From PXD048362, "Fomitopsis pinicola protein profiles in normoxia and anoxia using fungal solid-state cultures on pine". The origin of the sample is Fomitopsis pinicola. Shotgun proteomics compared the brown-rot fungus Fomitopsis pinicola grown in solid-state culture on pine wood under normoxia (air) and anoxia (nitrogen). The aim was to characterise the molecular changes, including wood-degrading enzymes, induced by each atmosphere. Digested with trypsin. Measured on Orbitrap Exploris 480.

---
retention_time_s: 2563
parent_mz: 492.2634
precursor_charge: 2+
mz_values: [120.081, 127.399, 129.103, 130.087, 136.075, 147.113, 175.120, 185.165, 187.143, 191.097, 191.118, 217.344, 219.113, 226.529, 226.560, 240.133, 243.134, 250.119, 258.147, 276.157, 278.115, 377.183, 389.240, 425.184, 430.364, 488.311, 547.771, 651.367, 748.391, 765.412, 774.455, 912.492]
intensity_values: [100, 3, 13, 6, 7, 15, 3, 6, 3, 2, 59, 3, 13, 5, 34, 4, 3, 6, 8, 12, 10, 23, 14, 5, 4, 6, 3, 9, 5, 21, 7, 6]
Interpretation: AFNYVIEK (99%)
Theoretical neutral mass: 982.5124 Da
Cleavages seen: 7 of 7
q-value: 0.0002
Precursor neutral mass: 982.512 Da
Order not fixed by the main ion series: none
Peak labels: 147.11 y(1), 276.16 y(2), 389.24 y(3), 488.31 y(4), 651.37 y(5), 765.41 y(6), 912.49 y(7), 219.11 b(2), 129.10 y(1)-18, 130.09 y(1)-17, 258.15 y(2)-18, 748.39 y(6)-17, 191.12 a(2), 243.13 internal-IE, 250.12 internal-NY-28, 278.12 internal-NY, 377.18 internal-NYV, 425.18 internal-FNY, 120.08 F immonium, 136.08 Y immonium